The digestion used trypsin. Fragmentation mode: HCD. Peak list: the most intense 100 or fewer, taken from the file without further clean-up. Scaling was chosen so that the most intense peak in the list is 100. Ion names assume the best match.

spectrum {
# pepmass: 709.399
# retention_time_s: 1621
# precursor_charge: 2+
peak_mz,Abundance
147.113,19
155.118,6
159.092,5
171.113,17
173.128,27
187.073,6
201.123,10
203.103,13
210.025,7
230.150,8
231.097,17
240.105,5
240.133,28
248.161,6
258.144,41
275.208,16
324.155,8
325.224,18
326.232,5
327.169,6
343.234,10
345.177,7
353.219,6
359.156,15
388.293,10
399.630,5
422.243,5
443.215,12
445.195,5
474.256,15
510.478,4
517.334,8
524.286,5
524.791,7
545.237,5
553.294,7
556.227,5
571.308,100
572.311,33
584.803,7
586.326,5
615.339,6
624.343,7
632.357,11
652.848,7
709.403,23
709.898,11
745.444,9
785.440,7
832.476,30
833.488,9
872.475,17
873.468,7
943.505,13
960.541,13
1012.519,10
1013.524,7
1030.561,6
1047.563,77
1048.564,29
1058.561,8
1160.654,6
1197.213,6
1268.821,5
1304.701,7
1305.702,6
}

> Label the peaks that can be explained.
147.113 is y1 +K | 275.208 is y2 +K | 388.293 is y3 +I | 517.334 is y4 +E | 632.357 is y5 +D | 745.444 is y6 +I | 832.476 is y7 +S | 960.541 is y8 +Q | 1047.563 is y9 +S | 524.286 is y9++ | 1160.654 is y10 +I | 624.343 is y11++ +S | 1304.701 is y12 +G | 652.848 is y12++ | 171.113 is b2 +LG | 258.144 is b3 +S | 586.326 is b6 +ISQ | 615.339 is y5-NH3 | 943.505 is y8-NH3 | 240.133 is b3-H2O | 353.219 is b4-H2O | 230.150 is a3 | 173.128 is int SI-CO | 201.123 is int SI | 345.177 is int GSIS | 445.195 is int SIDE | 524.791 is y9++ iso1 | 1048.564 is y9 iso1 | 1305.702 is y12 iso1

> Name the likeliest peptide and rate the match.
LGSISQSIDEIKK - almost certain, 99%
Probable co-eluting peptide: TEQWSTLPPETK (2+, m/z 708.85): 231.097 is b2 | 248.161 is y2 | 359.156 is b3 | 474.256 is y4 | 545.237 is b4 | 571.308 is y5 | 785.440 is y7 | 872.475 is y8